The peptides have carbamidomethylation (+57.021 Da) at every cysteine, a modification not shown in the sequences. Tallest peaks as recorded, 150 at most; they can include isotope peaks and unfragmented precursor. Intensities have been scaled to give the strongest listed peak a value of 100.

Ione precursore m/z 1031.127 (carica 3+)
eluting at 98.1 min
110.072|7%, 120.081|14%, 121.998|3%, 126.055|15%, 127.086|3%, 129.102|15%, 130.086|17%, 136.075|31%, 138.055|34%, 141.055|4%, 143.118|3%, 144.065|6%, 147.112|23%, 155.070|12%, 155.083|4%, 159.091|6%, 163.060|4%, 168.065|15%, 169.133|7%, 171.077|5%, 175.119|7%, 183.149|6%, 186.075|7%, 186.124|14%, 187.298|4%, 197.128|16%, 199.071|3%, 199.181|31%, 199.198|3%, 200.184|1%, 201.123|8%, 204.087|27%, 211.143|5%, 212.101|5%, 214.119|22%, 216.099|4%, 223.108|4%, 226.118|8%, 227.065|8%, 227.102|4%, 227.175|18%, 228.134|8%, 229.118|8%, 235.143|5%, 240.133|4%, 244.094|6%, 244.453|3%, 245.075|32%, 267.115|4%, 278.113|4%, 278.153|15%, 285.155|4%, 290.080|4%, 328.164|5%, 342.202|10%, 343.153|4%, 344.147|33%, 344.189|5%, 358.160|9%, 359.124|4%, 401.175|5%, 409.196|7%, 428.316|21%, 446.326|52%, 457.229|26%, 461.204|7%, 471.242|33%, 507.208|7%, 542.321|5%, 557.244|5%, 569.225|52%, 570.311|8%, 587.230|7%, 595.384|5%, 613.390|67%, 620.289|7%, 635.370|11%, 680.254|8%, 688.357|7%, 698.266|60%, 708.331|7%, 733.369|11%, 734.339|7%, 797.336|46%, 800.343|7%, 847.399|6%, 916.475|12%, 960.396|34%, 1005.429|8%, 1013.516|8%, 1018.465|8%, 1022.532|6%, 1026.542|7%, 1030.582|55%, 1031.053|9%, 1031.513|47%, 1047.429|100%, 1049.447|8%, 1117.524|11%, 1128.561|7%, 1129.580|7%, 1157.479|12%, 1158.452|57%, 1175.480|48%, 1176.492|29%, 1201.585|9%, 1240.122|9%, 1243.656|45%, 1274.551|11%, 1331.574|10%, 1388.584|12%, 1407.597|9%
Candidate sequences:
* IIDEVYNGNVNVEDENVQSYVECMMK (99%)
Mods: only the fixed ones | Formula: C130H203N33O48S3 | Explained intensity: 54% | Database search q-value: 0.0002 | Taxon: Apis mellifera | Measured neutral mass: 3090.359 Da
Labelled peaks: 129.102 -> y1-H2O+, 130.086 -> y1-NH3+, 136.075 -> immonium Y, 147.112 -> y1+, 186.124 -> NV-CO internal, 199.181 -> a2+, 200.184 -> a2+ M+1, 201.123 -> ID-CO internal, 214.119 -> NV internal, 216.099 -> QS internal, 227.065 -> DE-H2O internal, 227.175 -> b2+, 228.134 -> VQ internal, 229.118 -> ID internal, 244.094 -> EN internal, 245.075 -> DE internal, 278.113 -> YN internal, 278.153 -> y2+, 290.080 -> EC internal, 342.202 -> b3+, 344.147 -> DEV internal, 358.160 -> IDE internal, 409.196 -> y3+, 457.229 -> IDEV internal, 471.242 -> b4+, 507.208 -> DEVY internal, 542.321 -> a5+, 569.225 -> y4+, 570.311 -> b5+, 680.254 -> y5-H2O+, 698.266 -> y5+, 733.369 -> b6+, 797.336 -> y6+, 960.396 -> y7+, 1018.465 -> b9+, 1047.429 -> y8+, 1157.479 -> y9-H2O+, 1158.452 -> y9-NH3+, 1175.480 -> y9+, 1176.492 -> y9+ M+1, 1274.551 -> y10+, 1388.584 -> y11+

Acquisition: The sample was prepared from Apis mellifera. Enzymatic digestion was performed using trypsin. Acquisition was done on Q Exactive.